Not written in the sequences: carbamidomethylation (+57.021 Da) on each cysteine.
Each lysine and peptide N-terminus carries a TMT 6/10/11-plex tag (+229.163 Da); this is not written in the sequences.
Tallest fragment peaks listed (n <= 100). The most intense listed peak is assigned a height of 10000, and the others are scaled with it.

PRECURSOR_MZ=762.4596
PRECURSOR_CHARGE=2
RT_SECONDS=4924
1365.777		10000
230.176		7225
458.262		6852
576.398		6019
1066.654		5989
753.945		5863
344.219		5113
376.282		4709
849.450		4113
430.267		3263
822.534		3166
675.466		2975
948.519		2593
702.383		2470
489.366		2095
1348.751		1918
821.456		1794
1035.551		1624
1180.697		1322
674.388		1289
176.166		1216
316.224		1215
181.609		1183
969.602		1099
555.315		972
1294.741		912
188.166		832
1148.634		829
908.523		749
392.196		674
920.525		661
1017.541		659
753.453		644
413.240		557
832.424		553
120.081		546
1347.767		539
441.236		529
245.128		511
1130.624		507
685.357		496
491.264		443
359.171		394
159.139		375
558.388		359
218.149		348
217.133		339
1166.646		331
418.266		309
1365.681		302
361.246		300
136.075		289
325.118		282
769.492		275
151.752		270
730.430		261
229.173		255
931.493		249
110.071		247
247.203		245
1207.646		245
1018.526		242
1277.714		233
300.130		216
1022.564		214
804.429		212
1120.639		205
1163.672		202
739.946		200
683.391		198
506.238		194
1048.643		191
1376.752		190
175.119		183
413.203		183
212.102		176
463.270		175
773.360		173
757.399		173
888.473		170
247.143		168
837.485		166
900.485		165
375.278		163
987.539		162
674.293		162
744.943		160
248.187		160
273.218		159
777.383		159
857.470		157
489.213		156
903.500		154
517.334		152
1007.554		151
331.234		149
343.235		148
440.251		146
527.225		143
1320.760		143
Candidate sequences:
#1 NNPFFVSLK	very high, 99%
Calculated mass: 1522.8913 Da | Precursor error: +8.7 ppm | Bond coverage: 8 of 8 | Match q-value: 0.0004 | Organism: Escherichia coli | Neutral mass: 1522.905 Da | Residues whose order the peaks leave open: none
Annotated peaks: 376.282 = y1, 489.366 = y2, 576.398 = y3, 675.466 = y4, 822.534 = y5, 969.602 = y6, 1066.654 = y7, 1180.697 = y8, 344.219 = b1, 458.262 = b2, 555.315 = b3, 702.383 = b4, 849.450 = b5, 948.519 = b6, 1035.551 = b7, 1148.634 = b8, 558.388 = y3-H2O, 1048.643 = y7-H2O, 1163.672 = y8-NH3, 440.251 = b2-H2O, 441.236 = b2-NH3, 685.357 = b4-NH3, 832.424 = b5-NH3, 931.493 = b6-NH3, 1017.541 = b7-H2O, 1018.526 = b7-NH3, 1130.624 = b8-H2O, 316.224 = a1, 430.267 = a2, 674.388 = a4, 821.456 = a5, 920.525 = a6, 1007.554 = a7, 1120.639 = a8, 753.453 = precursor-H2O^2, 753.945 = precursor-NH3^2, 212.102 = internal-NP, 217.133 = internal-PF-CO, 245.128 = internal-PF, 359.171 = internal-NPF, 392.196 = internal-PFF, 120.081 = imm(F)

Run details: Organism of origin: Escherichia coli. Conditions of this sample: strain: DH5-alpha; material: cell lysate digest; medium: LB broth. Proteolysis: trypsin. Instrument: Orbitrap Fusion, HCD.